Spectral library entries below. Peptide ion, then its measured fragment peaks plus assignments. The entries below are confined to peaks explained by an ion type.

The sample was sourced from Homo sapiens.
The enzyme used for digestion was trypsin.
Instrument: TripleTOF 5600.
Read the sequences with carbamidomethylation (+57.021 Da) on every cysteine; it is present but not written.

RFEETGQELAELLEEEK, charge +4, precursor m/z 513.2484
84.043 [212] = immonium E-H2O
86.097 [662] = immonium L/I
120.080 [228] = immonium F
201.085 [212] = int(AE)
258.146 [249] = y2-H2O
304.179 [216] = b2
323.152 [268] = b5-H2O²⁺
387.182 [337] = y3-H2O
433.219 [700] = b3
534.232 [750] = y4
562.259 [860] = b4
645.290 [286] = b5-H2O
647.326 [925] = y5
663.309 [430] = b5
720.323 [370] = b6
760.413 [502] = y6
848.386 [338] = b7
889.447 [214] = y7
960.416 [317] = b8-NH3
960.503 [228] = y8
977.440 [999] = b8
1290.581 [513] = b11
Reliability: firm, 99%